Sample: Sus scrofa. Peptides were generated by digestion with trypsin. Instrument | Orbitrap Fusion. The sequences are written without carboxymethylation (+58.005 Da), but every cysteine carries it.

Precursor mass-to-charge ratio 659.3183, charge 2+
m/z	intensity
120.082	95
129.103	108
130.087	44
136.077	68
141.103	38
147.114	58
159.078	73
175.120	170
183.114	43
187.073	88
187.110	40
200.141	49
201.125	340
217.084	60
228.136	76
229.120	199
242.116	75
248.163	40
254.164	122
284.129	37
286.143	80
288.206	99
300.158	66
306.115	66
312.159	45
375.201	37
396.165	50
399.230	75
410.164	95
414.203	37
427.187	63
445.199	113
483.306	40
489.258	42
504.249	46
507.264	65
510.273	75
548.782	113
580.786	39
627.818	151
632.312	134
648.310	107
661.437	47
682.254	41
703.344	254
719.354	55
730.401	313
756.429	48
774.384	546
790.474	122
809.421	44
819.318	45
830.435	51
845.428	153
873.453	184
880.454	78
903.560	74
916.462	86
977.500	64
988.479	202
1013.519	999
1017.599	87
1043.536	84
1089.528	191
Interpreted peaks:
175.12 y1 +R
375.20 y3 +AE
504.25 y4 +E
632.31 y5 +Q
703.34 y6 +A
774.38 y7 +A
873.45 y8 +V
988.48 y9 +D
1089.53 y10 +T
229.12 b2 +DL
445.20 b4 +TD
312.16 b3-H2O
427.19 b4-H2O
201.13 a2
286.14 internal-DVA
Assignment: DLTDVAAQEAER
Reliability: 99%
Close rivals: none found
Modifications: none
Calculated mass: 1316.6208 Da
Share of listed intensity explained: 36%
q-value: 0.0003
Source protein: Methylthioribose-1-phosphate isomerase (MRI1, A0A8D1Q6A0)
Taxon: Sus scrofa
Observed mass: 1316.622 Da
Order taken from the database: D1-L2, A10-E11